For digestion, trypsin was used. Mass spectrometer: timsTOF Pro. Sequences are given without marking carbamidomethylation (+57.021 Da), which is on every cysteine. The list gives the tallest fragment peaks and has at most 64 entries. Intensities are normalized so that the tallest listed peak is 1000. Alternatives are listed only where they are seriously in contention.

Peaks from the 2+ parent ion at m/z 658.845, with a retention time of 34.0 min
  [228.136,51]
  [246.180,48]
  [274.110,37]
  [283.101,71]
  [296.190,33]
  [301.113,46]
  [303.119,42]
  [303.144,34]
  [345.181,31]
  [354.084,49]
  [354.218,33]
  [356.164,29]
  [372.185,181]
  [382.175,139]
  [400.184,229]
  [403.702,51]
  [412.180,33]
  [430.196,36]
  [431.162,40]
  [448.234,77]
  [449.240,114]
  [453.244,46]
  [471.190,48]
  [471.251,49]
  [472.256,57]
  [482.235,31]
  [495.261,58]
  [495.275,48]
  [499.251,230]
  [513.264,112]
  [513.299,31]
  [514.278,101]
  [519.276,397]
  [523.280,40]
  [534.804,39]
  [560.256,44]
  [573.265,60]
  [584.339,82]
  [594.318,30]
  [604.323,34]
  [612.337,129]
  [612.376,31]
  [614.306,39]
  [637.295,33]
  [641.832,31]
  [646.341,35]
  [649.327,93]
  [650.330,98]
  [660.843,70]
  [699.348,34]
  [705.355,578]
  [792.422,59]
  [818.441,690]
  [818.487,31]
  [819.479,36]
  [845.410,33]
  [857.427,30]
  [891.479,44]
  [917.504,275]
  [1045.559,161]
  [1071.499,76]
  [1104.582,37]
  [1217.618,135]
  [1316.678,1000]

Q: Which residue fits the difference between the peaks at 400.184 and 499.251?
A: Subtraction gives 99.067, which matches the residue mass of valine (V) (99.068).

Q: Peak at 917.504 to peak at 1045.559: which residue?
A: Gap of 128.055 observed, consistent with residue mass 128.059 for glutamine (Q).

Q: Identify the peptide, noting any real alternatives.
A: VN(deam)GQVIWASDVK (high, 99%)

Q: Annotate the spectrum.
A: 246.180 -> y2+ | 301.113 -> int N(deam)GQ | 372.185 -> a4+ | 382.175 -> b4-H2O+ | 400.184 -> b4+ | 448.234 -> y4+ | 471.251 -> a5+ | 499.251 -> b5+ | 514.278 -> y9-H2O++ | 519.276 -> y5+ | 523.280 -> y9++ | 584.339 -> a6+ | 594.318 -> b6-H2O+ | 612.337 -> b6+ | 650.330 -> parent-NH3++ | 705.355 -> y6+ | 818.441 -> y7+ | 917.504 -> y8+ | 1045.559 -> y9+ | 1071.499 -> b10+ | 1217.618 -> y11+ | 1316.678 -> parent+

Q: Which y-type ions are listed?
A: y2, y4, y5, y6, y7, y8, y9 and y11.

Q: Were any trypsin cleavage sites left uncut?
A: None.